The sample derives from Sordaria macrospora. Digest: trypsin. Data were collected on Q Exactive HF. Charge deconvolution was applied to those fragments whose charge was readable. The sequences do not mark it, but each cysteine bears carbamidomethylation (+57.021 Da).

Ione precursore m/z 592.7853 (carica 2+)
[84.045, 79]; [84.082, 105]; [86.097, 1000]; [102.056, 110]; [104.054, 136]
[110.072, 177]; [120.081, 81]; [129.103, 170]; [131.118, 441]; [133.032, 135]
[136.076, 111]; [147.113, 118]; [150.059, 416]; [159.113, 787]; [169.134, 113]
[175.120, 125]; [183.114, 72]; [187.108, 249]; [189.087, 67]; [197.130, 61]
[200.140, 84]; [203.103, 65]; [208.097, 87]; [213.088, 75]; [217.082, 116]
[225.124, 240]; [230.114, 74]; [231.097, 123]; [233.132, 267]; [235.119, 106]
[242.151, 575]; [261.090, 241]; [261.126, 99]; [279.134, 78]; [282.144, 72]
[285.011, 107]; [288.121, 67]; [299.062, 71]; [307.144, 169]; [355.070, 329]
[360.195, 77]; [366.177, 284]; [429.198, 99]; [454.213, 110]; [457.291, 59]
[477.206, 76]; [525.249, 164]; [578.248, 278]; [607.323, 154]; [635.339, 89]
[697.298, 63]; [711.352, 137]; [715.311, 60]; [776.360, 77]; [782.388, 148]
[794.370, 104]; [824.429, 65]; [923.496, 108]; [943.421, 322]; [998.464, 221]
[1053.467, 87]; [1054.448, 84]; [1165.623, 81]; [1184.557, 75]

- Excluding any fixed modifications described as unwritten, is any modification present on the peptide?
  None.

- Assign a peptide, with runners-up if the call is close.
  SVSEASVAFCK
Estimated probability: 99%

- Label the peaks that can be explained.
  159.113 is a2, 187.108 is b2, 998.464 is y9, 129.103 is y1-H2O, 307.144 is y2, 525.249 is y4, 782.388 is y7, 711.352 is y6, 147.113 is y1, 454.213 is y3, 102.056 is immonium E, 84.082 is immonium K-NH3, 120.081 is immonium F, 84.045 is immonium E-H2O, 1184.557 is parent, 288.121 is internal SEA

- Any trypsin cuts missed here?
  There are none.